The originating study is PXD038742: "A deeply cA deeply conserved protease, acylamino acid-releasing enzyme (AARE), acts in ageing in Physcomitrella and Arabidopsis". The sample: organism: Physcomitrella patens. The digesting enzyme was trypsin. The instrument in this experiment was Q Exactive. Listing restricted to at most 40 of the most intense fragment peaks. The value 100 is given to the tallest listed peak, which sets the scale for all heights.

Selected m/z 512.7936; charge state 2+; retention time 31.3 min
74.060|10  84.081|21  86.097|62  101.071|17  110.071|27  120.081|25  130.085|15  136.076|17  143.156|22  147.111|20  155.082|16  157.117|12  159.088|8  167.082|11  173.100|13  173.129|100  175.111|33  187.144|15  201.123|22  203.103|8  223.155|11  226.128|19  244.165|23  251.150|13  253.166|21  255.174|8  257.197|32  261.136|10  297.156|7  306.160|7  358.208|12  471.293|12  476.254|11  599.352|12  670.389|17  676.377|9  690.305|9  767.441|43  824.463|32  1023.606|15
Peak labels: y1 (147.111), y2 (244.165), y3 (358.208), y4 (471.293), y5 (599.352), y6 (670.389), y7 (767.441), y8 (824.463), b2 (201.123), y1-NH3 (130.085), a2 (173.129), int. GP (155.082), int. PAQ (297.156), imm(K-NH3) (84.081), imm(L/I) (86.097), imm(Q) (101.071)
Candidate: SLGPAQLNPK - very high
Modifications: none | Elemental formula: C45H77N13O14 | Matched intensity: 54% | Cleavages seen: 8 of 9 | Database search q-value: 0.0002 | Protein match: RRM domain-containing protein (LOC112281247, A0A2K1KNA4) | Observed mass: 1023.573 Da | Order not shown by the fragments: S1-L2